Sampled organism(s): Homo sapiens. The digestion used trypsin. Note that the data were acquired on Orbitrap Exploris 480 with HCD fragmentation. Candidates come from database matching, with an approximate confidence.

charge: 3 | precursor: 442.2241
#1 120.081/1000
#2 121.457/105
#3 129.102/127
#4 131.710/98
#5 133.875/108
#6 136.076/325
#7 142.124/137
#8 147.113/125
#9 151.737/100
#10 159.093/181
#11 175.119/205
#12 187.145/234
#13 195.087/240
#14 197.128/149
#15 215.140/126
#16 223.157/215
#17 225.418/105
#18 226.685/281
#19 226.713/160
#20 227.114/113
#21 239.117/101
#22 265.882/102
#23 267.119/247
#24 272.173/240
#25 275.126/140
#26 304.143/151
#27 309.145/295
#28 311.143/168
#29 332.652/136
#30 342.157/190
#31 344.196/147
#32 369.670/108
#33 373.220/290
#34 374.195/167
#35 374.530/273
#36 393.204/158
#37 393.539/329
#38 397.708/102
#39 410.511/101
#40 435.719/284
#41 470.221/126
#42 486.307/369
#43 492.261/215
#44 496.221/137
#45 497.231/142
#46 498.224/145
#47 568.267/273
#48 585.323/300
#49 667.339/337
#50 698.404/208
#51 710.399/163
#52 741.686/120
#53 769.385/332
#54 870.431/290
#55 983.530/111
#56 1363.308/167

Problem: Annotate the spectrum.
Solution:
- 175.119: y1
- 272.173: y2
- 373.220: y3
- 486.307: y4
- 710.399: y6
- 870.431: y7
- 435.719: y7 2+
- 492.261: y8 2+
- 374.195: y9 3+
- 393.204: y10 3+
- 342.157: b3
- 120.081: immonium F

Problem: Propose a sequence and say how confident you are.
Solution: FGHIC[Carbamidomethyl]SHLTPR
Confidence: almost certain